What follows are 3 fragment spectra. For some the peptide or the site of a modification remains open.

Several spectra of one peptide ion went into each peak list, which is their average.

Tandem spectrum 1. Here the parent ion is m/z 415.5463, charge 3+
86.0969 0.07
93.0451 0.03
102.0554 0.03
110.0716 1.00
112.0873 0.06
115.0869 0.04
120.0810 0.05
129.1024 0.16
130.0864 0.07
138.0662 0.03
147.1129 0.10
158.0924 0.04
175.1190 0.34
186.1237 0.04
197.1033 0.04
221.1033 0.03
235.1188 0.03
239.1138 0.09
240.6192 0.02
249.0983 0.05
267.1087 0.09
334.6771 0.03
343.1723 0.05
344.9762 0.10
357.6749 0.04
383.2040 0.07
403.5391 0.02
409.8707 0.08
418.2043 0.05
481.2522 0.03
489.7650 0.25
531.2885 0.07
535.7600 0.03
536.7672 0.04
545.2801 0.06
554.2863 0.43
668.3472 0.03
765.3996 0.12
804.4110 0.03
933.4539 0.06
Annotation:
ion	m/z
y1	175.12
y3	418.20
y4	531.29
y5	668.35
y5++	334.68
y6	765.40
y6++	383.20
y8++	489.77
y9++	554.29
b2	267.11
b4++	240.62
b6++	357.67
b9++	535.76
y1-NH3	158.09
y8-NH3++	481.25
y9-H2O++	545.28
b2-H2O	249.10
a2	239.11
p-NH3+++	409.87
internal-PH	235.12
internal-EGR	343.17
imm L/I	86.10
imm E	102.06
imm H	110.07
imm R-NH3	112.09
Proposed peptide: HEGRPHIQDR [very high, 99%]
Calculated mass: 1243.6170 Da
Bonds covered: 7 of 9

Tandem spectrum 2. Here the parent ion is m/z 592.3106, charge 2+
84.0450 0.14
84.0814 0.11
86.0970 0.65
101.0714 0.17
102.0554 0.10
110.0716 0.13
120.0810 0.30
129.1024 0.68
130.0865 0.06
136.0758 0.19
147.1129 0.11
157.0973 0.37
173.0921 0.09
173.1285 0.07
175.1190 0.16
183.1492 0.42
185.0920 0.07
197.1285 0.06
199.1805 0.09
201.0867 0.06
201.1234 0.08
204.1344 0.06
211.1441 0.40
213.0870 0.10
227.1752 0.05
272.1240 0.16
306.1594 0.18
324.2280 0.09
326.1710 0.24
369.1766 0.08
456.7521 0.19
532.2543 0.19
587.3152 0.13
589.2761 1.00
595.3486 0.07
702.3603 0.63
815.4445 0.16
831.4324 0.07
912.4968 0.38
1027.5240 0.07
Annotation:
ion	m/z
y1	175.12
y2	306.16
y4	532.25
y5	589.28
y6	702.36
y7	815.44
y8	912.50
y8++	456.75
y9	1027.52
b2	157.10
b3	272.12
b4	369.18
b6	595.35
a2	129.10
internal-PL-CO	183.15
internal-DP-CO	185.09
internal-LL-CO	199.18
internal-PL	211.14
internal-DP	213.09
internal-LL	227.18
internal-PLL	324.23
internal-DPL	326.17
imm E-H2O	84.05
imm L/I	86.10
imm E	102.06
Proposed peptide: GVDPLLGPEMR [very high, 99%]
Calculated mass: 1182.6067 Da
Bonds covered: 8 of 10

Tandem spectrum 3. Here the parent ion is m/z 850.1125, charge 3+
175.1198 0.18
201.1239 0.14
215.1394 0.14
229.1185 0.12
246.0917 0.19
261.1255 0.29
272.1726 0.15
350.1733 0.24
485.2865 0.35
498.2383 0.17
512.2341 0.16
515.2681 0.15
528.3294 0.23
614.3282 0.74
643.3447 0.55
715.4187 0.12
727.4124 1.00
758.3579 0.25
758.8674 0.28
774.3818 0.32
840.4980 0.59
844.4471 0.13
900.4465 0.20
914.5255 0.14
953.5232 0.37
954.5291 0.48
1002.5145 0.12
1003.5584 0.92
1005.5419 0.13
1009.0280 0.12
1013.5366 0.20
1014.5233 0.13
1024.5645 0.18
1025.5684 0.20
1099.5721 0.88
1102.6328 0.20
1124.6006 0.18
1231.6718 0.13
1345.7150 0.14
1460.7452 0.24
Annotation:
ion	m/z
y1	175.12
y2	272.17
y4	485.29
y5	614.33
y6	727.41
y7	840.50
y8	1003.56
y9	1102.63
y10	1231.67
y11	1345.72
y12	1460.75
y16++	953.52
b5	515.27
y17-NH3++	1009.03
b5-NH3	498.24
internal-EV-CO	201.12
internal-EV	229.12
internal-MN	246.09
Proposed peptide: GLMNVQFAVKN(+0.98)NEVYLIEVNPR [moderate, 80%] or GLMNVQFAVKNN(+0.98)EVYLIEVNPR [very low, 20%]

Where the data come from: Sample species: Escherichia coli. Peptides were fragmented with HCD.